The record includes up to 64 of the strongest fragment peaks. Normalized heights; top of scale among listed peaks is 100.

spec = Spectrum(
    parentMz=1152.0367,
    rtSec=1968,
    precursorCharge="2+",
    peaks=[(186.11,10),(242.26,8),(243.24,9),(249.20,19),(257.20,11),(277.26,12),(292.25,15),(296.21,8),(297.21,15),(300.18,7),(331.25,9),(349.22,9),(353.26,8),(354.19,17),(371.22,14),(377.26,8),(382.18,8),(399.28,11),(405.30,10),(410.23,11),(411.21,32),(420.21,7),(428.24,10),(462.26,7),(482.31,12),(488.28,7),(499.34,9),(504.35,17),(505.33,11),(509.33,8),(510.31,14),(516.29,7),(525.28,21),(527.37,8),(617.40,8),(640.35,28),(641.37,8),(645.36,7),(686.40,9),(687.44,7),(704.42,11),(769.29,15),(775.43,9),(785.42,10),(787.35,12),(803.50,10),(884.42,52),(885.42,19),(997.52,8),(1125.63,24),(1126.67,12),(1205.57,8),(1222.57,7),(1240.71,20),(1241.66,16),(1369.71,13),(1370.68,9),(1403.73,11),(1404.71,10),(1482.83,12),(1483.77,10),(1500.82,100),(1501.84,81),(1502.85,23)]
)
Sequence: LYQGAGGGVPPTGGDDEDLKDEL
Confidence: 99%
Modified residues: none; Chemical formula: C98H151N25O39; Theoretical neutral mass: 2302.0601 Da; Explained intensity: 40%; Backbone bonds with an ion: 10 of 22; Protein: Endoplasmic reticulum chaperone BIP (Hsc70-3, A0A7M6URI6); Position in protein: 636-658; Species: Apis mellifera; Measured neutral mass: 2302.059 Da
Peaks accounted for: y2-H2O+ = 243.24, a2+ = 249.20, b2+ = 277.26, a3+ = 377.26, b3+ = 405.30, b4+ = 462.26, y4+ = 504.35, b5-NH3+ = 516.29, y5+ = 617.40, b8-H2O+ = 686.40, b8+ = 704.42, a9+ = 775.43, b9-H2O+ = 785.42, b9+ = 803.50, b11+ = 997.52, y11+ = 1205.57, y13+ = 1403.73, y13+ isotope = 1404.71, y14-H2O+ = 1482.83, y14-H2O+ isotope = 1483.77, y14+ = 1500.82, y14+ isotope = 1501.84

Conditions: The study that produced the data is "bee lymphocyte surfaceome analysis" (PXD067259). The sample is from Apis mellifera. Proteolysis: trypsin. The mass spectrometer used was Orbitrap Exploris 240, with HCD as the fragmentation method. Fragment masses are of low resolution, good to about 0.5 m/z.